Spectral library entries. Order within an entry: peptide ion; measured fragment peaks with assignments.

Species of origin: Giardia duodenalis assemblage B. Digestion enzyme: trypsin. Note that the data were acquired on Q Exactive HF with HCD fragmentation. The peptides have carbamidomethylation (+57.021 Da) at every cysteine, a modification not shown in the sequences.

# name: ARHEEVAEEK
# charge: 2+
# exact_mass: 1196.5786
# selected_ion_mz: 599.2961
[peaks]
(84.045,922) [imm. E-H2O]
(84.081,6222) [imm. K-NH3]
(101.108,627) [imm. K]
(102.056,3234) [imm. E]
(110.072,1911) [imm. H]
(110.187,449)
(129.102,9436) [y1-H2O]
(130.086,4982) [y1-NH3]
(147.113,9479) [y1]
(174.104,470)
(175.119,1097)
(201.088,1153) [int. AE]
(211.119,2218) [b2-NH3]
(228.145,1550) [b2]
(240.135,2176)
(258.145,7867) [y2-H2O]
(259.094,783) [int. EE]
(276.156,7693) [y2]
(301.306,475)
(302.346,2142)
(312.148,777) [b5^2+]
(330.128,1046) [int. AEE]
(347.684,865)
(361.684,2880) [b6^2+]
(365.208,663) [b3]
(383.205,523)
(387.188,2232) [y3-H2O]
(397.202,2686) [b7^2+]
(403.152,524)
(405.199,1397) [y3]
(436.085,545)
(447.238,605)
(448.230,664)
(461.721,3015) [b8^2+]
(476.235,2298) [y4]
(485.727,557) [y8^2+]
(494.249,1265) [b4]
(526.244,2419) [b9^2+]
(534.768,681)
(550.321,903)
(563.782,634) [y9^2+]
(567.281,779)
(575.304,997) [y5]
(581.277,678)
(590.286,4082) [precursor-H2O^2+]
(623.292,4367) [b5]
(694.362,731) [a6]
(704.345,1192) [y6]
(722.358,4266) [b6]
(745.443,625)
(765.401,1404) [a7]
(793.395,4892) [b7]
(894.446,2131) [a8]
(922.440,10000) [b8]
(970.445,949) [y8]
(1023.479,2164) [a9]
(1051.490,4758) [b9]
(1052.478,1422)
(1069.488,1016)
Estimated confidence: confident

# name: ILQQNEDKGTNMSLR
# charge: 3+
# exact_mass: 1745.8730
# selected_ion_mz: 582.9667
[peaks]
(129.102,8921)
(130.086,2906)
(133.043,2614)
(136.076,6579)
(141.066,1393)
(147.113,5069)
(155.118,1385)
(158.092,3349) [y1-NH3]
(159.076,1697)
(173.129,3557)
(175.119,6106) [y1]
(183.113,4284)
(186.088,2049)
(187.071,1367)
(199.181,6267) [a2]
(201.123,3565)
(216.874,1923)
(216.903,1594)
(219.112,2727)
(227.176,1915) [b2]
(246.128,10000)
(246.156,1441)
(248.124,1528)
(254.149,2203)
(267.115,2165)
(272.171,2365)
(274.122,2438)
(338.182,2918)
(375.236,1397) [y3]
(395.188,1917)
(488.280,2142)
(508.750,1415)
(512.260,1335)
(573.801,1851)
(574.289,1460)
(581.272,2180)
(603.308,1756)
(620.318,1578) [y5]
(632.798,1447) [y11^2+]
(652.307,4072)
(687.831,1687) [y12-H2O^2+]
(688.315,2338) [y12-NH3^2+]
(696.822,1296) [y12^2+]
(704.344,2600) [y6-NH3]
(721.374,1584) [y6]
(743.350,1788)
(751.853,3806) [y13-H2O^2+]
(752.349,8205) [y13-NH3^2+]
(760.859,1599) [y13^2+]
(778.388,4765) [y7]
(782.376,1761)
(789.365,1466)
(805.408,3334)
(817.393,2716) [y14^2+]
(819.460,1494)
(829.423,1862)
(846.393,2608)
(849.422,1407)
(889.506,2109)
(890.505,5909)
(892.435,5547)
(963.475,4727)
(978.462,1681)
(1050.509,3251)
Estimated confidence: confident